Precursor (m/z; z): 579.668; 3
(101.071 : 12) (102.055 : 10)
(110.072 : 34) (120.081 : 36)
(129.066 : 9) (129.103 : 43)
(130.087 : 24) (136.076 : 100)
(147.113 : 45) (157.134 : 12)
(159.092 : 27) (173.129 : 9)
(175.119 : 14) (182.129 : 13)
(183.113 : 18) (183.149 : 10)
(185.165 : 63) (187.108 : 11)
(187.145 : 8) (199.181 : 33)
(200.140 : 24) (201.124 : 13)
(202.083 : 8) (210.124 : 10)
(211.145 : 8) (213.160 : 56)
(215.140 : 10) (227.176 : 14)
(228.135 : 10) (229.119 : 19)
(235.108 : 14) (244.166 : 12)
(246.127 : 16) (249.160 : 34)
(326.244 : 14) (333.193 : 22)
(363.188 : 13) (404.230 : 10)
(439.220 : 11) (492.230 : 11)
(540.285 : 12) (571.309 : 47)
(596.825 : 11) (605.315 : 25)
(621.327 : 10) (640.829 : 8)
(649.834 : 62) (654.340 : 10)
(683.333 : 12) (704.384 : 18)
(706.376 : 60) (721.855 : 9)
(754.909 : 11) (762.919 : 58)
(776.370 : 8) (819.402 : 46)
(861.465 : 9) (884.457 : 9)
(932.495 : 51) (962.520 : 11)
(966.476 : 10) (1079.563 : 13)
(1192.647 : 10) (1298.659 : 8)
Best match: VLIIGSGGREHTLAWK
Probability correct: 99%
Also possible: none found
Formula: C79H129N23O21 | Calculated mass: 1735.9733 Da | Intensity explained: 41% | Backbone bonds with an ion: 8 of 15 | Protein match: Trifunctional purine biosynthetic protein adenosine-3 (GART, P22102) | Residues: 5-20 | Species: Homo sapiens | Observed mass: 1735.982 Da
Fragment matches: imm E (102.055), imm H (110.072), y1-H2O+ (129.103), y1-NH3+ (130.087), y1+ (147.113), imm W (159.092), a2+ (185.165), internal GSG (202.083), b2+ (213.160), b3+ (326.244), y2+ (333.193), y3+ (404.230), y11++ (621.327), y12-H2O++ (640.829), y12++ (649.834), y13++ (706.376), y14++ (762.919), y7+ (884.457), y12+ (1298.659)

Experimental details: Sample species: Homo sapiens. enzyme=trypsin. Note that fragmentation was by HCD.